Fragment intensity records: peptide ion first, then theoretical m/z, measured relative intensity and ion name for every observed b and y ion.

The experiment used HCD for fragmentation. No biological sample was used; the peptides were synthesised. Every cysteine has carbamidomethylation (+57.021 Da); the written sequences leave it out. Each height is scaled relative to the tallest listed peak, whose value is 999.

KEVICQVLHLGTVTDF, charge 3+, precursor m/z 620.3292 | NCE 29
166.086 999 "y1"
258.145 26 "b2"
281.113 529 "y2"
357.213 70 "b3"
379.697 15 "b6 2+"
382.161 84 "y3"
429.231 11 "b7 2+"
470.297 74 "b4"
554.303 131 "b9 2+"
610.845 97 "b10 2+"
630.328 36 "b5"
639.355 122 "b11 2+"
689.879 415 "b12 2+"
739.413 218 "b13 2+"
758.387 65 "b6"
789.937 202 "b14 2+"
847.451 857 "b15 2+"
857.455 48 "b7"
970.539 53 "b8"
1107.598 44 "b9"
1220.682 18 "b10"

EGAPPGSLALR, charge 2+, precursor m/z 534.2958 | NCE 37
175.119 77 "y1"
187.071 105 "b2"
258.108 28 "b3"
288.203 13 "y2"
357.219 412 "y7 2+"
359.240 37 "y3"
405.745 594 "y8 2+"
472.324 32 "y4"
559.356 69 "y5"
616.378 251 "y6"
713.430 999 "y7"
810.483 295 "y8"
881.520 9 "y9"
938.542 13 "y10"

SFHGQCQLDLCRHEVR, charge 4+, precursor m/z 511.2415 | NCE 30
175.119 79 "y1"
274.187 226 "y2"
279.127 58 "b5 2+"
323.840 33 "y7 3+"
348.699 11 "y5 2+"
359.142 92 "b6 2+"
362.182 41 "y8 3+"
372.167 80 "b3"
399.877 20 "y9 3+"
423.172 74 "b7 2+"
428.714 79 "y6 2+"
429.188 39 "b4"
485.256 383 "y7 2+"
495.906 15 "y11 3+"
540.289 49 "y4"
542.769 999 "y8 2+"
557.247 145 "b5"
599.311 680 "y9 2+"
603.286 84 "y14 3+"
663.341 164 "y10 2+"
717.277 83 "b6"
743.356 65 "y11 2+"
835.896 13 "y13 2+"
845.336 103 "b7"

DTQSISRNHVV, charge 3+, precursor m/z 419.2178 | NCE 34
118.086 999 "y1"
217.082 589 "b2"
217.155 446 "y2"
312.682 88 "y5 2+"
354.214 117 "y3"
356.198 361 "y6 2+"
394.698 208 "b7 2+"
456.257 746 "y8 2+"
468.257 93 "y4"
520.286 253 "y9 2+"
570.810 89 "y10 2+"
624.358 88 "y5"
711.390 331 "y6"
824.474 190 "y7"
911.506 229 "y8"

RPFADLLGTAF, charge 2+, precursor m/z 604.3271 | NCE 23
166.086 531 "y1"
237.123 804 "y2"
254.161 42 "b2"
338.171 97 "y3"
350.692 26 "b6 2+"
395.193 197 "y4"
401.230 15 "b3"
407.235 131 "b7 2+"
435.745 217 "b8 2+"
472.267 145 "b4"
486.269 935 "b9 2+"
508.277 90 "y5"
521.788 519 "b10 2+"
587.294 57 "b5"
621.361 13 "y6"
700.378 279 "b6"
813.462 706 "b7"
870.483 421 "b8"
971.531 999 "b9"
1042.568 699 "b10"

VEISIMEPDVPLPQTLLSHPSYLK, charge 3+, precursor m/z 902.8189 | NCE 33
147.113 49 "y1"
229.118 999 "b2"
260.197 50 "y2"
342.202 210 "b3"
423.260 28 "y3"
429.234 261 "b4"
510.292 35 "y4"
579.830 12 "y10 2+"
607.345 362 "y5"
643.859 13 "y11 2+"
673.359 28 "b6"
692.385 619 "y12 2+"
744.404 111 "y6"
748.927 43 "y13 2+"
797.454 328 "y14 2+"
802.401 43 "b7"
831.436 154 "y7"
846.988 123 "y15 2+"
944.520 132 "y8"
953.028 235 "y17 2+"
1017.549 21 "y18 2+"
1057.604 72 "y9"
1083.069 26 "y19 2+"
1158.652 107 "y10"
1286.710 27 "y11"
1383.763 587 "y12"
1496.847 70 "y13"
1593.900 459 "y14"
1692.968 13 "y15"
1905.048 15 "y17"

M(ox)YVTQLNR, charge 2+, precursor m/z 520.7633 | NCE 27
175.119 34 "y1"
265.656 2 "y4 2+"
289.162 86 "y2"
311.106 376 "b2"
316.180 14 "y5 2+"
365.714 10 "y6 2+"
402.246 134 "y3"
410.174 405 "b3"
511.222 27 "b4"
530.305 176 "y4"
631.352 999 "y5"
639.281 13 "b5"
730.421 721 "y6"
752.365 11 "b6"
866.408 2 "b7"
893.484 125 "y7"